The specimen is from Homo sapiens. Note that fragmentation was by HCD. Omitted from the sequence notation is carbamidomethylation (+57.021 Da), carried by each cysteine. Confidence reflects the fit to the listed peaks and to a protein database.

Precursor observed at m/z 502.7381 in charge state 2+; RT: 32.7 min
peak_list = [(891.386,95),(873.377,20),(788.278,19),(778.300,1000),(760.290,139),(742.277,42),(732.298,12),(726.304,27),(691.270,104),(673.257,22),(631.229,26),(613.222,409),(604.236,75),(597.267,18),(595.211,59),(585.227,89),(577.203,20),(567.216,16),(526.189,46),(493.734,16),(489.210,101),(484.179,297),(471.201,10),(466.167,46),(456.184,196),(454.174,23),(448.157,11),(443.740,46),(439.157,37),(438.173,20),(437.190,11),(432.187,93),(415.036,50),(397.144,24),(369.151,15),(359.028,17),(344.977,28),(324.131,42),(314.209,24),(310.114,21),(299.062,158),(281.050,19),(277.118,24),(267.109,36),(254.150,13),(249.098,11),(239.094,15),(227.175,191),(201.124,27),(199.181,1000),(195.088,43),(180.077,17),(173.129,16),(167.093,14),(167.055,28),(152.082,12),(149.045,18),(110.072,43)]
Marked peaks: imm. H at 110.07, GH-CO internal at 167.09, IS-CO internal at 173.13, GH internal at 195.09, a2 at 199.18, IS internal at 201.12, b2 at 227.18, HE-H2O internal at 249.10, HE internal at 267.11, y2-H2O at 277.12, DGH internal at 310.11, b3 at 314.21, GHE internal at 324.13, SDGH internal at 397.14, y3 at 432.19, y8-H2O++ at 437.19, DGHE internal at 439.16, y4-H2O at 471.20, y4 at 489.21, precursor-H2O++ at 493.73, y5 at 604.24, y6-H2O at 673.26, y6 at 691.27, y7-H2O at 760.29, y7 at 778.30, y8-H2O at 873.38, y8 at 891.39
Rank 1: LISSDGHEF
Certainty: firm, 99%
Competing matches: none close
Modifications: none; Calculated monoisotopic mass: 1003.4611 Da; Matched intensity: 64%; Bonds covered: 6 of 8; Species: Homo sapiens; Precursor neutral mass: 1003.462 Da; Order not shown by the fragments: H7-F9